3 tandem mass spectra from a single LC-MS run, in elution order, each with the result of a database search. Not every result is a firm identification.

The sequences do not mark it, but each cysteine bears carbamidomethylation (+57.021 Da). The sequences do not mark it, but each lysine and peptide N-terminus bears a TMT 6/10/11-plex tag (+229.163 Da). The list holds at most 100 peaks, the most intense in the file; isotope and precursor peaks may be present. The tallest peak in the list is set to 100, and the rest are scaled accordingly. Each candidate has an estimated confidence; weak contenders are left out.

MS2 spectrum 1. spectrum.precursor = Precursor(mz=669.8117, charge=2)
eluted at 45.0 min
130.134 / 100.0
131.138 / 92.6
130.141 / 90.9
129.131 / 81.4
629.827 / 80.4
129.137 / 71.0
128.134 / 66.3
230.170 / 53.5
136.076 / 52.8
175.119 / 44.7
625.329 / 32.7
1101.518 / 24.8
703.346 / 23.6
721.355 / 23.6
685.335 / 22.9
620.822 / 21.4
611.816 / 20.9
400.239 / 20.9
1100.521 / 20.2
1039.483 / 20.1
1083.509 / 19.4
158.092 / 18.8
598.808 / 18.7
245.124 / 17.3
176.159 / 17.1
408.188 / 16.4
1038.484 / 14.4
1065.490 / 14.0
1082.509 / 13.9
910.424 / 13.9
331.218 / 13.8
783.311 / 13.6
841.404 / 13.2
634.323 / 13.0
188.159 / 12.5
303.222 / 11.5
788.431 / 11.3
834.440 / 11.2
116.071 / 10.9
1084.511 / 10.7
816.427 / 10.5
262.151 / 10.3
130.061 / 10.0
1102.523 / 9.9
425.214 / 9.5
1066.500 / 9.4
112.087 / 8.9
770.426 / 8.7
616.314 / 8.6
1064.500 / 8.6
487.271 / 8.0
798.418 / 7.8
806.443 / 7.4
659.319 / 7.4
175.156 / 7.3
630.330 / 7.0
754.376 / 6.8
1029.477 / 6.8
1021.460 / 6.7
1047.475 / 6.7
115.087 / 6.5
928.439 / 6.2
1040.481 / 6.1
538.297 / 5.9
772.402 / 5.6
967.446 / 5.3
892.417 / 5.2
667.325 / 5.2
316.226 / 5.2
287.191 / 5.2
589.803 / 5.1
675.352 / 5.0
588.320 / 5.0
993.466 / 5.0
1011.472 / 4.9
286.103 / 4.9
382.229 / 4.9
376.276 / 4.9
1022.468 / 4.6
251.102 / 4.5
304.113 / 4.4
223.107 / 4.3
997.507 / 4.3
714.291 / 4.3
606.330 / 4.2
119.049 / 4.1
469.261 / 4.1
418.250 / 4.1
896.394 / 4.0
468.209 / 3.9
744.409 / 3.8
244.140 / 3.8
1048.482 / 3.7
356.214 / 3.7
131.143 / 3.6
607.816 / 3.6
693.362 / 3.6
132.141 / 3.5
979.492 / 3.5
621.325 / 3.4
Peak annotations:
112.09 → Imm-R-17
128.13 → tag reporter
129.13 → tag reporter
129.14 → tag reporter
130.13 → tag reporter
130.14 → tag reporter
131.14 → tag reporter
131.14 → tag reporter
132.14 → tag reporter iso1
136.08 → Imm-Y
158.09 → y1-17
175.12 → y1
230.17 → cleaved tag
244.14 → y2-18
245.12 → y2-17
262.15 → y2
286.10 → int(SES-18)
303.22 → a1
304.11 → int(SES)
331.22 → b1
400.24 → b2-98
408.19 → y3-17
425.21 → y3
487.27 → b3-98
538.30 → y4
616.31 → b4-98
620.82 → parent-98^2
621.33 → parent-98^2 iso1
625.33 → y5
703.35 → b5-98
714.29 → b4
754.38 → y6
783.31 → b5-18
816.43 → b6-98
841.40 → y7
896.39 → b6-18
910.42 → y8-98
979.49 → b7-98
Shortlist: {"TS(ph)SESIYSR": 0.50, "TSS(ph)ESIYSR": 0.45}
Same sequence; the site is what is uncertain.

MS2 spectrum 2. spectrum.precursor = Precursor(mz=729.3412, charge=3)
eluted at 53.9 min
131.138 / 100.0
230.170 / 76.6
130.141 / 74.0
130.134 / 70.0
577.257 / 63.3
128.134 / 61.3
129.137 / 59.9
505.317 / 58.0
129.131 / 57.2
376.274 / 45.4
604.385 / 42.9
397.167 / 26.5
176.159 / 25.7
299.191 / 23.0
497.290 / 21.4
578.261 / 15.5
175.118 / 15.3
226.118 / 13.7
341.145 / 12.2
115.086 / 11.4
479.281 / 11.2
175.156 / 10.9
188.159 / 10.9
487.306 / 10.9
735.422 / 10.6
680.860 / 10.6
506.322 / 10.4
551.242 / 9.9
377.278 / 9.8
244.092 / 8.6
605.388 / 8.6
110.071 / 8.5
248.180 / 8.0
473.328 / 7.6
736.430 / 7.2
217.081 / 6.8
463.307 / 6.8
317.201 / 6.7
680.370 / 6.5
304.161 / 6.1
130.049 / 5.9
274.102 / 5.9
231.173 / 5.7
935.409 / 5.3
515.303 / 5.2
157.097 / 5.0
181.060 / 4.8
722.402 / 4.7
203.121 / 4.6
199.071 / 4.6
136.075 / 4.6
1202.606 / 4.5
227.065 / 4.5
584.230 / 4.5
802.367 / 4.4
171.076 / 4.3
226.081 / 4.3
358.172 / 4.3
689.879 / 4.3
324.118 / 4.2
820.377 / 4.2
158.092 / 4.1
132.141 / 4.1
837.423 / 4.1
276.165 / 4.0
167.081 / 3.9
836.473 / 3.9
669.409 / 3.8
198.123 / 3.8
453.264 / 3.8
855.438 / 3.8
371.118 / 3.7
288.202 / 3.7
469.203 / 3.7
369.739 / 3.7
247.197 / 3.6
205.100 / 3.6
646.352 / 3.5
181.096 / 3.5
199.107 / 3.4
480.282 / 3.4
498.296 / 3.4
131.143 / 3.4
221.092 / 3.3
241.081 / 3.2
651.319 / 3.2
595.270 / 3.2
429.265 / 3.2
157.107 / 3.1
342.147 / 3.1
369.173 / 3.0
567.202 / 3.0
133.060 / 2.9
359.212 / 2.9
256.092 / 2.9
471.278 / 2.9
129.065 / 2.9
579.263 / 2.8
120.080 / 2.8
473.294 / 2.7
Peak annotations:
128.13 → tag reporter
129.13 → tag reporter
129.14 → tag reporter
130.13 → tag reporter
130.14 → tag reporter
131.14 → tag reporter
131.14 → tag reporter
132.14 → tag reporter iso1
230.17 → cleaved tag
231.17 → cleaved tag iso1
256.09 → int(GDT-18)
274.10 → int(GDT)
341.15 → int(PQN(deam))
342.15 → int(PQN(deam)) iso1
359.21 → y4-18^2
369.17 → a1
376.27 → y1
377.28 → y1 iso1
397.17 → b1
469.20 → int(PQN(deam)Q)
487.31 → y2-18
497.29 → b3-98
498.30 → b3-98 iso1
505.32 → y2
506.32 → y2 iso1
577.26 → b3-18
578.26 → b3-18 iso1
579.26 → b3-18 iso2
584.23 → int(PQN(deam)QD)
595.27 → b3
604.39 → y3
605.39 → y3 iso1
722.40 → b5-98
735.42 → y4
736.43 → y4 iso1
802.37 → b5-18
820.38 → b5
836.47 → y5
837.42 → b6-98
935.41 → b6
Shortlist: {"S(ph)PTPQN(deam)QDGDTMVEK": 0.90}
Chemical formula: C82[13C]8H147N20[15N]2O36PS
Backbone bonds with an ion: 9 of 14
Residues the ladder does not order: P2-T3, P4-Q5, Q7-D10

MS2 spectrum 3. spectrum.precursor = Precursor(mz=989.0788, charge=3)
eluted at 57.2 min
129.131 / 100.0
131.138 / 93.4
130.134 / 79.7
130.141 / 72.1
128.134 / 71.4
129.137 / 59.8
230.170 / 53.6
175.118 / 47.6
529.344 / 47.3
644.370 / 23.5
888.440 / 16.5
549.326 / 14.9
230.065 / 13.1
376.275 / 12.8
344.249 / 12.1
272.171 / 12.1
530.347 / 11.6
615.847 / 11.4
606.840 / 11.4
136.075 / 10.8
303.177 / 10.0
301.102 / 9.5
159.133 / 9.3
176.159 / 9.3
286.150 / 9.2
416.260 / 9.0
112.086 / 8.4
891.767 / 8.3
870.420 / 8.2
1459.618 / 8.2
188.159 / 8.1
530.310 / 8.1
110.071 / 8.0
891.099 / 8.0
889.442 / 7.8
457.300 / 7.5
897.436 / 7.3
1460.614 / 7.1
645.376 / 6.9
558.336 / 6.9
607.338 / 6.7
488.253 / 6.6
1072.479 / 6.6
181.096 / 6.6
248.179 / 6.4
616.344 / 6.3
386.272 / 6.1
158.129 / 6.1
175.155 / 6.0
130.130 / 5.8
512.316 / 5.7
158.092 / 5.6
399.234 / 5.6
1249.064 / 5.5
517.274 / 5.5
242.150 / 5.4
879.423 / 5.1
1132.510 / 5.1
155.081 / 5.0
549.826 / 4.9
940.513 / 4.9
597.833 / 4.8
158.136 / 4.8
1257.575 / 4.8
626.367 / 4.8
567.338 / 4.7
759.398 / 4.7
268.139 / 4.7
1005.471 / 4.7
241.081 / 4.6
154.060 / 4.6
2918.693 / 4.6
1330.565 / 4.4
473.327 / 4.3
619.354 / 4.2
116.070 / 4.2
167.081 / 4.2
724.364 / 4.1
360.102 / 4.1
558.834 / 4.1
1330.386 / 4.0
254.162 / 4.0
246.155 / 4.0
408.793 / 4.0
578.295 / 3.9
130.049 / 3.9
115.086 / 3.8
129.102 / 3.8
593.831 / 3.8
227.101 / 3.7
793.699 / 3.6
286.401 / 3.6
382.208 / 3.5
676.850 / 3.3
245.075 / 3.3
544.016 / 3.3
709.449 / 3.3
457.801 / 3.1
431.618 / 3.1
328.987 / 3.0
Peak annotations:
112.09 → Imm-R-17
128.13 → tag reporter
129.13 → tag reporter
129.14 → tag reporter
130.13 → tag reporter
130.13 → tag reporter
130.14 → tag reporter
131.14 → tag reporter
158.09 → y1-17
175.12 → y1
230.17 → cleaved tag
286.15 → y2-17
303.18 → y2
360.10 → int(DDE)
386.27 → b1
399.23 → y3-17
416.26 → y3
457.30 → b4-98^2
457.80 → b4-98^2 iso1
512.32 → y4-17
529.34 → y4
530.35 → y4 iso1
626.37 → y5-18
644.37 → y5
645.38 → y5 iso1
759.40 → y6
888.44 → y7
889.44 → y7 iso1
1132.51 → y9
1330.57 → y11-98
1459.62 → y12-98
1460.61 → y12-98 iso1
Shortlist: {"RKTS(ph)S(ph)DDES(ph)EEDEDDLLQR": 0.80, "RKT(ph)SS(ph)DDES(ph)EEDEDDLLQR": 0.15}
Same sequence; the site is what is uncertain.

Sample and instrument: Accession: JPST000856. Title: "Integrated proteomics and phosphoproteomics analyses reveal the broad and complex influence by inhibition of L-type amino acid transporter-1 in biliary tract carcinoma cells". Sampled organism(s): Homo sapiens. Experimental condition: strain: KKU-100; material: biliary tract cancer cells; extract: IMAC phosphopeptide enrichment. Proteins were subjected to digestion with trypsin. Instrument | Q Exactive.